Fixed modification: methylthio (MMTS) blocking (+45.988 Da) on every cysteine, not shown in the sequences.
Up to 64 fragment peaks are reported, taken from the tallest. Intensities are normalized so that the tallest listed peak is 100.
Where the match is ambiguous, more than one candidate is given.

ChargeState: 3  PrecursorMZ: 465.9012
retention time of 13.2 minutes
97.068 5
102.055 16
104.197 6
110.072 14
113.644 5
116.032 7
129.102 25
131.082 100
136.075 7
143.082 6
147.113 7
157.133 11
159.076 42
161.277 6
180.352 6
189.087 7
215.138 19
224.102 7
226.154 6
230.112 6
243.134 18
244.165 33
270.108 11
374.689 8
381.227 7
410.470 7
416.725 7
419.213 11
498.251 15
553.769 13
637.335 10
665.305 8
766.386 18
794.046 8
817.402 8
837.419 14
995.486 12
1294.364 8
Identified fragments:
- y1 +K, 147.11
- y2 +P, 244.17
- y3 +H, 381.23
- y5 +QQ, 637.34
- y6 +E, 766.39
- y7 +A, 837.42
- y7 2+, 419.21
- y9 +SA, 995.49
- y9 2+, 498.25
- b2 +SA, 159.08
- y1-H2O, 129.10
- y2-H2O, 226.15
- y6-H2O 2+, 374.69
- y10-H2O 2+, 553.77
- a2, 131.08
- internal AA, 143.08
- internal IE-CO, 215.14
- internal SAA, 230.11
- internal IE, 243.13
- imm(E), 102.06
- imm(H), 110.07
Best match: SAIESAAEQQHPK
Est. probability: 99%
Formula: C58H94N18O22
Error: +2.0 ppm
Bond coverage: 8 of 12
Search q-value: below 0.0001
Protein match: Vitellogenin-A1-like (LOC103523199, A0A3Q0JK51)
Residues: 1517-1529
Organism: Diaphorina citri
Measured neutral mass: 1394.682 Da
Stretches of unproven order: S1-A2, I3-E4, S5-A6

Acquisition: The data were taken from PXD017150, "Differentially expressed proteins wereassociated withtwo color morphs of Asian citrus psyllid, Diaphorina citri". The analysed material came from Diaphorina citri. Whole psyllids cryoground, TCA/acetone precipitation, urea/TEAB resuspension, DTT reduction, MMTS alkylation, trypsin digestion, MCX SPE cleanup; LC-MS/MS on a Q Exactive. Digestion was done with trypsin. The data come from Q Exactive.